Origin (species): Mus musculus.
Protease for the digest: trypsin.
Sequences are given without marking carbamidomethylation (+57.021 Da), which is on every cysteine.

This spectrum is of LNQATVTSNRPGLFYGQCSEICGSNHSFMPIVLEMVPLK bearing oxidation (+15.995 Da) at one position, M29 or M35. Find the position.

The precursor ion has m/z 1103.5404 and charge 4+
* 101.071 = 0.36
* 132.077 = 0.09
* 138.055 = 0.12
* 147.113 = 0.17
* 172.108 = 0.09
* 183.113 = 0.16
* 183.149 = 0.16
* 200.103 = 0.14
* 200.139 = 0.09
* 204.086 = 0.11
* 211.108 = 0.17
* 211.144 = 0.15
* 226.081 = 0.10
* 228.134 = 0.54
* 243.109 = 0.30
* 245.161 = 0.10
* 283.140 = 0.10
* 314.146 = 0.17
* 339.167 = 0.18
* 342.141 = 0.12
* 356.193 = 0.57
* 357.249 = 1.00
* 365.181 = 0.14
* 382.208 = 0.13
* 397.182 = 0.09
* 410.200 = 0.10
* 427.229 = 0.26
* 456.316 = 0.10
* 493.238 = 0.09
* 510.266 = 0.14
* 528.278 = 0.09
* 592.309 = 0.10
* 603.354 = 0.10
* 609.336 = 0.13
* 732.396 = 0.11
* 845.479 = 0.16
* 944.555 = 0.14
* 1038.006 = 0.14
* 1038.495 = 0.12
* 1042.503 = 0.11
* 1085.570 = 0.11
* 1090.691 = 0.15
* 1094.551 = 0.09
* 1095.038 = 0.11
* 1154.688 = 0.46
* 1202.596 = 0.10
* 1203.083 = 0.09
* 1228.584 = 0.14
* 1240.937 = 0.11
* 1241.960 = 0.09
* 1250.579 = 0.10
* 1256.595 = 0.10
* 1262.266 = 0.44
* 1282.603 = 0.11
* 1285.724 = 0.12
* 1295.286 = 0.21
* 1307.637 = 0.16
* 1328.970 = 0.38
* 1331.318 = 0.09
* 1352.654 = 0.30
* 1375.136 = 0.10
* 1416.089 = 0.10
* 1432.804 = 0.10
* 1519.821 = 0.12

The modification is on M35: LNQATVTSNRPGLFYGQCSEICGSNHSFMPIVLEM(ox)VPLK. M35 accounts for y7 at 845.479, y8 at 944.555 and y10 at 1154.688, which M29 cannot do.

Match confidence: 99%
Peak identities:
357.25 y3
356.19 b3
228.13 b2
1154.69 y10
1262.27 y33³⁺
1328.97 y35³⁺
101.07 imm Q
243.11 internal-NQ
1352.65 y36³⁺
427.23 b4
1295.29 y34³⁺
339.17 b3-NH3
314.15 internal-NQA
211.11 b2-NH3
147.11 y1
845.48 y7
183.15 internal-PI-CO
211.14 internal-PI
1090.69 y10-CH4SO
200.10 internal-QA
1228.58 y32³⁺
1038.01 y18²⁺
510.27 b5-H2O
944.56 y8
609.34 b6-H2O
1285.72 y11
1519.82 y13
1282.60 y22²⁺
732.40 y6
1085.57 b10
1432.80 y12
410.20 b4-NH3
456.32 y4
603.35 y5
1202.60 y21²⁺
1375.14 y24²⁺
528.28 b5
200.14 a2
172.11 internal-QA-CO
1094.55 y19²⁺